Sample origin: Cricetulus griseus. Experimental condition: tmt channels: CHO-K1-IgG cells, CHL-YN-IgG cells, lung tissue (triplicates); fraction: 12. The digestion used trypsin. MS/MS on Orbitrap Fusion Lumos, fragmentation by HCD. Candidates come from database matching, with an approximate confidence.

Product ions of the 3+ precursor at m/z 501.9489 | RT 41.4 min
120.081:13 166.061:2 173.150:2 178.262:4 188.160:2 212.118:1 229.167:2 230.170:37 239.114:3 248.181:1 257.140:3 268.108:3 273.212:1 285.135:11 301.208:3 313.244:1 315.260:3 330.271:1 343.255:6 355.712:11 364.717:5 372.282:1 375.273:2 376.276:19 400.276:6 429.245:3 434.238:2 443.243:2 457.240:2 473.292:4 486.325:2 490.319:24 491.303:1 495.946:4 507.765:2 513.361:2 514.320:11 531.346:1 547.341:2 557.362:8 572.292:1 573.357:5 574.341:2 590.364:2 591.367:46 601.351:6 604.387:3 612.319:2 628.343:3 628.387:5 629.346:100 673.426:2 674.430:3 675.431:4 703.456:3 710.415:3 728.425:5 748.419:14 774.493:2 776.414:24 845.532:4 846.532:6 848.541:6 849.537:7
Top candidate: [+229.1629]-LGNDFHTNK[+229.1629]
Posterior probability: 99%
Error: +0.1 ppm
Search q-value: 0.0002
Order not fixed by the main ion series: none
What each peak is: 376.276 [y1]; 490.319 [y2]; 591.367 [y3]; 728.425 [y4]; 364.717 [y4++]; 343.255 [b1]; 400.276 [b2]; 514.320 [b3]; 629.346 [b4]; 776.414 [b5]; 457.240 [b6++]; 507.765 [b7++]; 473.292 [y2-NH3]; 573.357 [y3-H2O]; 574.341 [y3-NH3]; 710.415 [y4-H2O]; 355.712 [y4-H2O++]; 429.245 [y5-H2O++]; 572.292 [y8-H2O++]; 612.319 [b4-NH3]; 315.260 [a1]; 372.282 [a2]; 486.325 [a3]; 601.351 [a4]; 748.419 [a5]; 495.946 [parent-H2O+++]; 239.114 [int(HT)]; 257.140 [int(FH-CO)]; 285.135 [int(FH)]; 120.081 [Imm-F]; 230.170 [cleaved tag]